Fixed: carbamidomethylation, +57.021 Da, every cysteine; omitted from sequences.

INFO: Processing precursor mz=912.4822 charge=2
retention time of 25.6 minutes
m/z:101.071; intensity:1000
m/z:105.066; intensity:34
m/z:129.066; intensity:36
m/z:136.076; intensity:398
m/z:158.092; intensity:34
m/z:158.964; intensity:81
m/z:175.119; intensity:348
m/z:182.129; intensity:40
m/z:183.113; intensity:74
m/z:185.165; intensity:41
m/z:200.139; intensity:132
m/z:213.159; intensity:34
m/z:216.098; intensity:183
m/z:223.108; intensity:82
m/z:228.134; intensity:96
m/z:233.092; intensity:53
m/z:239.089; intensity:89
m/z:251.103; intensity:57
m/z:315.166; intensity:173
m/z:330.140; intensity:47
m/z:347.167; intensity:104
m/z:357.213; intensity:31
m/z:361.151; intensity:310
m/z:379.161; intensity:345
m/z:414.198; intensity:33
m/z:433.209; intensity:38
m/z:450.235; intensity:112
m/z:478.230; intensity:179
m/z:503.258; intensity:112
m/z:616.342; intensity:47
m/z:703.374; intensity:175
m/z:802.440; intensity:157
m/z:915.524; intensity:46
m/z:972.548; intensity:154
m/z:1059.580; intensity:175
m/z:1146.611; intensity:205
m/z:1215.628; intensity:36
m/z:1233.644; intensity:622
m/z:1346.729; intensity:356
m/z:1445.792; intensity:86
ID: YSQVISSSGIVSLGVGDR (99%)
Mass error: +4.0 ppm; Matched intensity: 93%; Protein's organism: Equus caballus; Neutral mass: 1822.950 Da; Residues the ladder does not order: Y1-S2, G14-V15, G16-D17
Peaks accounted for:
* 175.119 = y(1)
* 347.167 = y(3)
* 503.258 = y(5)
* 616.342 = y(6)
* 703.374 = y(7)
* 802.440 = y(8)
* 915.524 = y(9)
* 972.548 = y(10)
* 1059.580 = y(11)
* 1146.611 = y(12)
* 1233.644 = y(13)
* 1346.729 = y(14)
* 1445.792 = y(15)
* 251.103 = b(2)
* 379.161 = b(3)
* 478.230 = b(4)
* 158.092 = y(1)-NH3
* 330.140 = y(3)-NH3
* 1215.628 = y(13)-H2O
* 233.092 = b(2)-H2O
* 361.151 = b(3)-H2O
* 223.108 = a(2)
* 450.235 = a(4)
* 185.165 = VI-CO internal
* 200.139 = QV-CO internal
* 213.159 = VI internal
* 216.098 = SQ internal
* 228.134 = QV internal
* 315.166 = SQV internal
* 357.213 = SGIV internal
* 101.071 = immonium Q
* 136.076 = immonium Y

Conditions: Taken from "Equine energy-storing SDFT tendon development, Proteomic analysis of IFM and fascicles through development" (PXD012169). The biological source of the sample is Equus caballus. The sample: material: superficial digital flexor tendon interfascicular matrix. Peptides were generated by digestion with trypsin. Instrument used: Q Exactive.